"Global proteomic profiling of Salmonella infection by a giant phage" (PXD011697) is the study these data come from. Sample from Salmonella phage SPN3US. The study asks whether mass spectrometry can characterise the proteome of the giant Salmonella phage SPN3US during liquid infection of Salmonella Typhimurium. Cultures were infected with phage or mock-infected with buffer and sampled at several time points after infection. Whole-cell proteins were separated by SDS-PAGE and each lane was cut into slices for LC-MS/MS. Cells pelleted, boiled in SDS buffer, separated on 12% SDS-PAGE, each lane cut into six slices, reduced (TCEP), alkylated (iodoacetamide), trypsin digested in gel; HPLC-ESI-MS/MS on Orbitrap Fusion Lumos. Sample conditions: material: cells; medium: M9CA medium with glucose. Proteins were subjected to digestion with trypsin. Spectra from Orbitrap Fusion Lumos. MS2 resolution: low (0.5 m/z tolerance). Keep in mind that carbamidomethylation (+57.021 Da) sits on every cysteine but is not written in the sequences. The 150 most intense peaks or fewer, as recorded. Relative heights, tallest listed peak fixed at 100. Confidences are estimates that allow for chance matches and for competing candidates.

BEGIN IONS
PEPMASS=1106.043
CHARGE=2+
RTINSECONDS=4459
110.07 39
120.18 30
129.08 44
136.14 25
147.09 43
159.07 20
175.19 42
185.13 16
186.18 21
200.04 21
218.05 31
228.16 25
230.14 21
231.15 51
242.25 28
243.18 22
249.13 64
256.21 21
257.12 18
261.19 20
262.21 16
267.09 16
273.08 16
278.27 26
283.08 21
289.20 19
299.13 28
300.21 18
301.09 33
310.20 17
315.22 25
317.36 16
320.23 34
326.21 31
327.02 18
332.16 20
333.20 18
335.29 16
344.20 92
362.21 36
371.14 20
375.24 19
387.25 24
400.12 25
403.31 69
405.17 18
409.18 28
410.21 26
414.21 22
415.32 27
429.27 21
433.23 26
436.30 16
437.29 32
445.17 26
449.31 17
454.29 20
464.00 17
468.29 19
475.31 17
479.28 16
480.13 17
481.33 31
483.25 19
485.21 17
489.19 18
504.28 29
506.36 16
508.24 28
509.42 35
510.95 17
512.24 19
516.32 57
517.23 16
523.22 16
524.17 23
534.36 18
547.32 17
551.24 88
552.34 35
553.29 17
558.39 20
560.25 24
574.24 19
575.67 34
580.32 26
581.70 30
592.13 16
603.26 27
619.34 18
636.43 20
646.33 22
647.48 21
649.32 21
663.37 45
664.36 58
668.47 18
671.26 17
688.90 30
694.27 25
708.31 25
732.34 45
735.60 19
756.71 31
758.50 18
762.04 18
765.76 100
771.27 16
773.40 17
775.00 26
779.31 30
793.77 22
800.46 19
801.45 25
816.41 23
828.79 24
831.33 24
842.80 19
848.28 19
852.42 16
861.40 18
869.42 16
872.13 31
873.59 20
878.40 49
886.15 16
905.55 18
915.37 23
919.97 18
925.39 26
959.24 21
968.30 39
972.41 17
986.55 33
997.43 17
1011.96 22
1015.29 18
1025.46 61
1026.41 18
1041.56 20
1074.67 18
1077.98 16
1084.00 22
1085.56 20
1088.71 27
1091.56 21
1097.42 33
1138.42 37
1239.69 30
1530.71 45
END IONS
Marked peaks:
ion	m/z
y1 +R	175.19
y2 +S	262.21
y3 +F	409.18
y5 +CY	732.34
y6 +V	831.33
y7 +H	968.30
y8 +G	1025.46
y9 +L	1138.42
y10 +T	1239.69
y11^2 +H	688.90
y13 +PG	1530.71
y14^2 +T	816.41
b2 +FT	249.13
b3 +L	362.21
b4 +F	509.42
b5 +A	580.32
b9	972.41
b2-18	231.15
b3-18	344.20
b6-18	663.37
a4	481.33
parent-18^2	1097.42
immonium H	110.07
immonium Y	136.14
y8 13C	1026.41
Proposed sequence: FTLFATPGHTLGHVCYFSR [confident, 99%]
PTMs: only the fixed ones
Matched intensity: 24%
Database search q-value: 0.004
Precursor neutral mass: 2210.071 Da